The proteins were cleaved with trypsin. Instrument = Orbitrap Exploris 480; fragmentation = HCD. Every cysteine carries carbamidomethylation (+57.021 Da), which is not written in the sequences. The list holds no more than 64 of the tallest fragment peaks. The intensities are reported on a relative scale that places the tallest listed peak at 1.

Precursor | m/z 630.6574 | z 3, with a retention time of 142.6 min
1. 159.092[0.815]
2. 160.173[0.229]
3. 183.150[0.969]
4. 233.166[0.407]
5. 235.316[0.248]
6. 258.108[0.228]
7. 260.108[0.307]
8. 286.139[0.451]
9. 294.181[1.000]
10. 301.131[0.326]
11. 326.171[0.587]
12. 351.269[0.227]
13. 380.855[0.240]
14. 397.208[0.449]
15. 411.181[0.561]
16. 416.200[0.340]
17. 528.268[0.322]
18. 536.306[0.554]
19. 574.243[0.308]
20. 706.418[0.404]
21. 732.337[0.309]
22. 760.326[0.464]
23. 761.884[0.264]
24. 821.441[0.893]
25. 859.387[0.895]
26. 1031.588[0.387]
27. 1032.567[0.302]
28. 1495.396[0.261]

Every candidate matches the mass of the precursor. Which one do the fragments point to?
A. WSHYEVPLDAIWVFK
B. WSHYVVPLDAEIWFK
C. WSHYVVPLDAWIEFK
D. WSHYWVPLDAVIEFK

The answer is D. Count the b and y ions that match: 3 for A, 4 for B, 5 for C and 9 for D.

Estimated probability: 0.99
Ion assignments:
y2 294.18
y4 536.31
y6 706.42
y7 821.44
y9 1031.59
b3 411.18
b4 574.24
b5 760.33
b6 859.39
internal DAV 286.14
internal HY 301.13
internal PLD 326.17
internal PLDA 397.21
W immonium 159.09